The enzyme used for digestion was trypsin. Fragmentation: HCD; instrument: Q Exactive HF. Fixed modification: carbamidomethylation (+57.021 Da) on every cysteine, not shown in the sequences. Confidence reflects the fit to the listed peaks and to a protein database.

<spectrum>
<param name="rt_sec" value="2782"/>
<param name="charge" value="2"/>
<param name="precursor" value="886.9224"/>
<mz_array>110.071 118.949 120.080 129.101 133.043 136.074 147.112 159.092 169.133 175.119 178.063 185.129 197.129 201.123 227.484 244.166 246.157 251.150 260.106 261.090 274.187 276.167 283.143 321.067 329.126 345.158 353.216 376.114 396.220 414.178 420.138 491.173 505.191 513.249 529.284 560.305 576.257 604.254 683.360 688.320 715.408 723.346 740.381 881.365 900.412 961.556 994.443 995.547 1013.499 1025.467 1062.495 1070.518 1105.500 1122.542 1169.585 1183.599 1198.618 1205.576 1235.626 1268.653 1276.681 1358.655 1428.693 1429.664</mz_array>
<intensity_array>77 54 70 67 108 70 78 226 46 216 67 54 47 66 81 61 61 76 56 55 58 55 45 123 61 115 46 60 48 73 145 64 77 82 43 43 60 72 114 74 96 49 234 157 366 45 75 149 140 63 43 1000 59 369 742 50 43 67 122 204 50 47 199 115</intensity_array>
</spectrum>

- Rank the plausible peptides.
  LACCVVGLCGPGPWAR
Confidence: 99%

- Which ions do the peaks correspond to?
  y1 175.119, y2 246.157, y4 529.284, y6 683.360, y7 740.381, y8 900.412, y9 1013.499, y10 1070.518, y11 1169.585, y12 1268.653, y13 1428.693, b2 185.129, b3 345.158, b4 505.191, b5 604.254, y7-NH3 723.346, int CV 260.106, int CC 321.067, int CCV 420.138, int ACCV 491.173, immonium C(cam) 133.043, immonium W 159.092

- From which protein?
  Superoxide dismutase [Cu-Zn] (SOD3, A0AAA9TFG3), residues 264 to 279.

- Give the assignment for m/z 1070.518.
  m/z 1070.518 = y10; the last 10 residues (GLCGPGPWAR), charge 1+.

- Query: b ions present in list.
  b2, b3, b4 and b5.